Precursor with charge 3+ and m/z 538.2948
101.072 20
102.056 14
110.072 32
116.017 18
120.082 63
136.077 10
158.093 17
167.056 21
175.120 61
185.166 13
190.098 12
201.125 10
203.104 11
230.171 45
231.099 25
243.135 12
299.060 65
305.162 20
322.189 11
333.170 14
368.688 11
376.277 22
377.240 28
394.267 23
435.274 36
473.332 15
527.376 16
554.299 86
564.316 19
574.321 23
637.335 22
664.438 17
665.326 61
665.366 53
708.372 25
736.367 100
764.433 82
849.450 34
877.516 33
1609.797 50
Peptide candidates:
* [TMT6plex]-FC[Carbamidomethyl]QALVTELFR - near certain
Formula: C71[13C]4H118N17[15N]O19S | Mass error: -1.2 ppm | Cleavages seen: 9 of 10 | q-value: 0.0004 | From protein: Glutamate dehydrogenase (gdhA2, Q0JZU7) | Measured neutral mass: 1611.863 Da
Peaks accounted for: y1+ = 175.120; y2+ = 322.189; y3+ = 435.274; y4+ = 564.316; y5+ = 665.366; y6+ = 764.433; y7+ = 877.516; b1+ = 377.240; b3+ = 665.326; b4+ = 736.367; b5+ = 849.450; y1-NH3+ = 158.093; y2-NH3+ = 305.162; a3+ = 637.335; a4+ = 708.372; int VT = 201.125; int TE-CO = 203.104; int TE = 231.099; int EL = 243.135; imm Q = 101.072; imm E = 102.056; imm F = 120.082; whole tag = 230.171

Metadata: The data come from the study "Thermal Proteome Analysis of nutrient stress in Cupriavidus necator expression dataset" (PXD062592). Sample source (organism): Cupriavidus necator H16. Conditions of this sample: strain: H16; material: cells. Digestion enzyme: trypsin. The peptides were measured on Q Exactive. Charge deconvolution was applied to those fragments whose charge was readable.